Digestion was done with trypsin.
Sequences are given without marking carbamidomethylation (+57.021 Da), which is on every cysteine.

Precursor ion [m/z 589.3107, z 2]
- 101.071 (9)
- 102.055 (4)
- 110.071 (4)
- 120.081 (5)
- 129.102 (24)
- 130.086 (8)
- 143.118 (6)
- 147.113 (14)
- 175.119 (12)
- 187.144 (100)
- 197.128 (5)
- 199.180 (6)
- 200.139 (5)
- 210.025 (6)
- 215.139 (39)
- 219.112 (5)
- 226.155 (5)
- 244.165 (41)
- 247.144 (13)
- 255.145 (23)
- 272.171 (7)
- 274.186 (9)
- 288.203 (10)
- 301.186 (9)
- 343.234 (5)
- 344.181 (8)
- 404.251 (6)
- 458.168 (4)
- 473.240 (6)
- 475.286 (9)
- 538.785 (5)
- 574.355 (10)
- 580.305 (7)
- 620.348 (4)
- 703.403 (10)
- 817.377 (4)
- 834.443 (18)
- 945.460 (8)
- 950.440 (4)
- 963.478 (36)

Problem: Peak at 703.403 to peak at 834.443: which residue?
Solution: Here the gap is 131.040, a match for methionine (M) with its residue mass of 131.040.

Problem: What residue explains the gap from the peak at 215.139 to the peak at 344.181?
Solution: The residue mass of glutamate (E) is 129.043, which matches the gap of 129.042.

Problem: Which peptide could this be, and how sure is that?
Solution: TLEMEVAKEK
Confidence: 99%

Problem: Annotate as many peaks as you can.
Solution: y1 at 147.113, y3 at 404.251, y4 at 475.286, y5 at 574.355, y6 at 703.403, y7 at 834.443, y8 at 963.478, y9 2+ at 538.785, b2 at 215.139, b3 at 344.181, y1-H2O at 129.102, y1-NH3 at 130.086, y8-H2O at 945.460, y8-H2O 2+ at 473.240, b2-H2O at 197.128, a2 at 187.144, prec-H2O 2+ at 580.305, int AK at 200.139, E immonium at 102.055

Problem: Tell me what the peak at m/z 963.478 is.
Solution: The signal at m/z 963.478 is annotated y8: the last 8 residues (EMEVAKEK), charge 1+.

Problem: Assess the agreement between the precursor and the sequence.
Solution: The m/z should be 589.3103 in theory, so the error is +0.7 ppm.

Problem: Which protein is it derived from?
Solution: Plasmalemma vesicle-associated protein (Plvap, Q91VC4), residues 166 to 175.